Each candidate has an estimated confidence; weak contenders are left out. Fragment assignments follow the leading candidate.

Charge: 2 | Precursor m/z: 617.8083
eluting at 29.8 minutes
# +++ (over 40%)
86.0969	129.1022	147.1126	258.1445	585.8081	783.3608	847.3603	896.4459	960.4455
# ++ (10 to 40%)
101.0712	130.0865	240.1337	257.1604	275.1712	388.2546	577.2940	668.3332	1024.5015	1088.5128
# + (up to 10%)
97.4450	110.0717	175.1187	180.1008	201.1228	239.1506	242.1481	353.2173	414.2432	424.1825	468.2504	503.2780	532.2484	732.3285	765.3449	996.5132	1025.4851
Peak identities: 147.1126 is y1 | 275.1712 is y2 | 388.2546 is y3 | 503.2780 is y4 | 532.2484 is b4 | 732.3285 is b6 | 847.3603 is b7 | 424.1825 is b7^2+ | 960.4455 is b8 | 1088.5128 is b9 | 129.1022 is y1-H2O | 130.0865 is y1-NH3 | 257.1604 is y2-H2O | 258.1445 is y2-NH3 | 668.3332 is b6-CH4SO | 783.3608 is b7-CH4SO | 896.4459 is b8-CH4SO | 1024.5015 is b9-CH4SO | 585.8081 is p-CH4SO^2+ | 242.1481 is internal LQ | 86.0969 is L/I immonium | 101.0712 is Q immonium
Top hit: LM[Oxidation]RDAEDLQK (prob. 99%)
Elemental formula: C50H87N15O19S | Monoisotopic mass: 1233.6023 Da | Precursor error: -0.2 ppm | Intensity explained: 90% | Backbone bonds with an ion: 5 of 9 | Order not shown by the fragments: L1-D4, A5-E6

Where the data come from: Digestion: trypsin. MS/MS acquired on Q Exactive Plus.